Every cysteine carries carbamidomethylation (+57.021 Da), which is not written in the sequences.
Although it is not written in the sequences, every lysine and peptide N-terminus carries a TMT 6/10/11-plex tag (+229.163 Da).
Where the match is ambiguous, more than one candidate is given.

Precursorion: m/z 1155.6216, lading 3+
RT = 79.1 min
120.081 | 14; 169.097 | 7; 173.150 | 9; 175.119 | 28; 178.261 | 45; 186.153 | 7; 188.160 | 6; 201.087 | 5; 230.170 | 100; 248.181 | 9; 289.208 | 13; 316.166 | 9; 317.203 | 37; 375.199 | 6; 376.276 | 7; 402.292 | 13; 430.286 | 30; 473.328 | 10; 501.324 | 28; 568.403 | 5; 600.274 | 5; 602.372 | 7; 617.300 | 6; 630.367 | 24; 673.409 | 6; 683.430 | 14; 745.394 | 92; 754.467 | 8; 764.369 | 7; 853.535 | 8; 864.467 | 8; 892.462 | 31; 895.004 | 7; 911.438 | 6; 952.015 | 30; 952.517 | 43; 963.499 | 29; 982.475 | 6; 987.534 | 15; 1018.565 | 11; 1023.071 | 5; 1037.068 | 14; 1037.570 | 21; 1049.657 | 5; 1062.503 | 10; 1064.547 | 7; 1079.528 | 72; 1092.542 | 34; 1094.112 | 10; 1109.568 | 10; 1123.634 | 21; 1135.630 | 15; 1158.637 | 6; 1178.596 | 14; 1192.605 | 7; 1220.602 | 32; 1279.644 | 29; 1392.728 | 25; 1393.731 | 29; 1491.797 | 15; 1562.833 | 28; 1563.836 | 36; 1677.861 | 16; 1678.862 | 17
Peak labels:
175.119 y(1) +R
375.199 y(3) +AE
617.300 y(5) +NQ
764.369 y(6) +F
911.438 y(7) +F
982.475 y(8) +A
1079.528 y(9) +P
1178.596 y(10) +V
1279.644 y(11) +T
1392.728 y(12) +I
1491.797 y(13) +V
1562.833 y(14) +A
1677.861 y(15) +D
317.203 b(1) +S
430.286 b(2) +L
501.324 b(3) +A
630.367 b(4) +E
745.394 b(5) +D
892.462 b(6) +F
963.499 b(7) +A
1092.542 b(8) +E
1220.602 b(9) +Q
952.015 b(13)++
987.534 b(14)++ +A
1037.068 b(15)++ +V
600.274 y(5)-NH3
1062.503 y(9)-NH3
1135.630 b(17)-NH3++
289.208 a(1)
402.292 a(2)
473.328 a(3)
602.372 a(4)
864.467 a(6)
1064.547 a(8)
1192.605 a(9)
169.097 int. PA
201.087 int. AE
316.166 int. PAF
568.403 int. PIK
683.430 int. PIKD
754.467 int. PIKDA
853.535 int. PIKDAV
120.081 immonium F
230.170 tag ion
952.517 b(13)++ M+1
1037.570 b(15)++ M+1
1393.731 y(12) M+1
1563.836 y(14) M+1
1678.862 y(15) M+1
Rank 1: SLAEDFAEQPIKDAVITVPAFFNQAER
How sure: 0.99
Competing matches: none
Elemental formula: C152[13C]8H248N36[15N]2O47
Calculated monoisotopic mass: 3463.8393 Da
Precursor error: +1.1 ppm
Backbone bonds with an ion: 22 of 26
Neutral mass: 3463.843 Da
Order not fixed by the main ion series: P10-K12, N23-Q24, A25-E26

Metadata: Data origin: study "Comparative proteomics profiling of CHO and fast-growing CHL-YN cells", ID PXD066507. Source organism: Cricetulus griseus. Experimental condition: tmt channels: CHO-K1-IgG cells, CHL-YN-IgG cells, lung tissue (triplicates); fraction: 12. Peptides were generated by digestion with trypsin. Data were collected with HCD fragmentation on Orbitrap Fusion Lumos.